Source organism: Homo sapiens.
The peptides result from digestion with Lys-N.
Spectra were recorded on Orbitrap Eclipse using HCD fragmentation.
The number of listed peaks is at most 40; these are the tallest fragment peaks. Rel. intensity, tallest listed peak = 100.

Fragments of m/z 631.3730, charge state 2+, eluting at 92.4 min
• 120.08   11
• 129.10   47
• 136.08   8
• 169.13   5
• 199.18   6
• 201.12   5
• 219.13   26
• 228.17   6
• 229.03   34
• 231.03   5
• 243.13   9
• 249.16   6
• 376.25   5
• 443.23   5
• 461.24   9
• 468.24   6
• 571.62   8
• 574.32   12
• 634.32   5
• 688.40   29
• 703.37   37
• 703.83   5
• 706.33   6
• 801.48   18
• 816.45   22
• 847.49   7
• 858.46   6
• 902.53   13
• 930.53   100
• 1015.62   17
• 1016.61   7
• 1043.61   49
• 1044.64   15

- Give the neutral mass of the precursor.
  From (m/z − 1.00728) × 2 we get 1260.731 Da.

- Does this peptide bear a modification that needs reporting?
  No, there is none to report.

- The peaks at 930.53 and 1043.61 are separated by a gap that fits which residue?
  Between the peaks lies a gap of 113.08, matching leucine or isoleucine (L/I), for which the residue mass is 113.08.

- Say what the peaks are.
  930.53 = b8, 1043.61 = b9, 703.37 = internal PVTYLE, 688.40 = b6, 219.13 = y2, 801.48 = b7, 902.53 = a8, 574.32 = internal PVTYL, 461.24 = internal PVTY, 243.13 = internal LE, 136.08 = imm. Y, 228.17 = b2, 201.12 = y2-H2O

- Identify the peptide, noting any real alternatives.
  KVPVTYLELLS, near certain, 99%

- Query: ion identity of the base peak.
  For m/z 930.53, the assignment is b8: the first 8 residues (KVPVTYLE), charge 1+.

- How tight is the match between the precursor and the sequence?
  theoretical_mz=631.3737; error=-1.2 ppm.

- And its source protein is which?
  Endophilin-B2 (SH3GLB2, Q9NR46), residues 385 to 395.